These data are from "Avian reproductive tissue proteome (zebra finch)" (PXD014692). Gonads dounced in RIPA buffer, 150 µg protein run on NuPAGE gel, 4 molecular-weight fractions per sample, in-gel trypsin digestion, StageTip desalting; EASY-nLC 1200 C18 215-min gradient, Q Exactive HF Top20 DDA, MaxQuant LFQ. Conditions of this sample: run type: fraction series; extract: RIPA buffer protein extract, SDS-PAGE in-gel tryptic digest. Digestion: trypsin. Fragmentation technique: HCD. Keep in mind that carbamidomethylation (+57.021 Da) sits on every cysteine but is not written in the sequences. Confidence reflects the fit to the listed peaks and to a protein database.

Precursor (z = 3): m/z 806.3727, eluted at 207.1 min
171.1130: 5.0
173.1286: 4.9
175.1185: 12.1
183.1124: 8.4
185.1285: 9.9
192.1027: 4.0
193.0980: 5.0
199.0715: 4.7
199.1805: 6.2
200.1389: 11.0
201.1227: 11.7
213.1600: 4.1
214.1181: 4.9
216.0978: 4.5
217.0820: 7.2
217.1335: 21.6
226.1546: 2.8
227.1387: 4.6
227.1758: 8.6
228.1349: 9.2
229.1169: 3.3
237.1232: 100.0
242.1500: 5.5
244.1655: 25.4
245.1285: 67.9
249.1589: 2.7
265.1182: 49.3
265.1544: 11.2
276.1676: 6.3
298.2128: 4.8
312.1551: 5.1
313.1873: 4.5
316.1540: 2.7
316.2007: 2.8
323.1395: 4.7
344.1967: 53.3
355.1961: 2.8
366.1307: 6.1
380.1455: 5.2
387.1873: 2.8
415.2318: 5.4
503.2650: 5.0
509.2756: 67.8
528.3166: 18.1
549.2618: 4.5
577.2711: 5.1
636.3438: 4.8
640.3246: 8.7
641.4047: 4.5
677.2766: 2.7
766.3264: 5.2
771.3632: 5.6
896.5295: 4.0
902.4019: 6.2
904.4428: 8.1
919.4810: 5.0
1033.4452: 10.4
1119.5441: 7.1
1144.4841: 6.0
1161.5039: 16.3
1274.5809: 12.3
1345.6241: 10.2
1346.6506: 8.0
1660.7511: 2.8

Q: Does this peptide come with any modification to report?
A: None.

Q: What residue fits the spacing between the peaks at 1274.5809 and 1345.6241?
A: A gap of 71.0432 fits alanine (A), residue mass 71.0371.

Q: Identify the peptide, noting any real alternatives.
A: TYISEYSDLAIQMMMHMQPK
Assignment confidence: 0.99

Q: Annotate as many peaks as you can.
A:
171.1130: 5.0 [?]
173.1286: 4.9 [?]
175.1185: 12.1 [?]
183.1124: 8.4 [?]
185.1285: 9.9 [?]
192.1027: 4.0 [?]
193.0980: 5.0 [?]
199.0715: 4.7 [?]
199.1805: 6.2 [?]
200.1389: 11.0 [?]
201.1227: 11.7 [?]
213.1600: 4.1 [?]
214.1181: 4.9 [?]
216.0978: 4.5 [?]
217.0820: 7.2 [?]
217.1335: 21.6 [?]
226.1546: 2.8 [y2-H2O+]
227.1387: 4.6 [y2-NH3+]
227.1758: 8.6 [?]
228.1349: 9.2 [?]
229.1169: 3.3 [?]
237.1232: 100.0 [a2+]
242.1500: 5.5 [?]
244.1655: 25.4 [y2+]
245.1285: 67.9 [?]
249.1589: 2.7 [?]
265.1182: 49.3 [b2+]
265.1544: 11.2 [?]
276.1676: 6.3 [?]
298.2128: 4.8 [LAI internal]
312.1551: 5.1 [y5-NH3++]
313.1873: 4.5 [AIQ internal]
316.1540: 2.7 [?]
316.2007: 2.8 [?]
323.1395: 4.7 [?]
344.1967: 53.3 [?]
355.1961: 2.8 [y3-NH3+]
366.1307: 6.1 [YSD internal]
380.1455: 5.2 [SEY internal]
387.1873: 2.8 [SDLA internal]
415.2318: 5.4 [?]
503.2650: 5.0 [y4+]
509.2756: 67.8 [?]
528.3166: 18.1 [?]
549.2618: 4.5 [?]
577.2711: 5.1 [?]
636.3438: 4.8 [?]
640.3246: 8.7 [y5+]
641.4047: 4.5 [?]
677.2766: 2.7 [?]
766.3264: 5.2 [?]
771.3632: 5.6 [y6+]
896.5295: 4.0 [?]
902.4019: 6.2 [y7+]
904.4428: 8.1 [?]
919.4810: 5.0 [?]
1033.4452: 10.4 [y8+]
1119.5441: 7.1 [?]
1144.4841: 6.0 [y9-NH3+]
1161.5039: 16.3 [y9+]
1274.5809: 12.3 [y10+]
1345.6241: 10.2 [y11+]
1346.6506: 8.0 [?]
1660.7511: 2.8 [?]

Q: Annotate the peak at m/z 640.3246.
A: That's y5+ at m/z 640.3246, in other words the last 5 residues (HMQPK), charge 1+.

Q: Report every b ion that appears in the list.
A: b2.

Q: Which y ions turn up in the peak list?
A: y2, y4, y5, y6, y7, y8, y9, y10 and y11.

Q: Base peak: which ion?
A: The signal at m/z 237.1232 corresponds to a2+, namely the first 2 residues (TY), charge 1+, minus CO.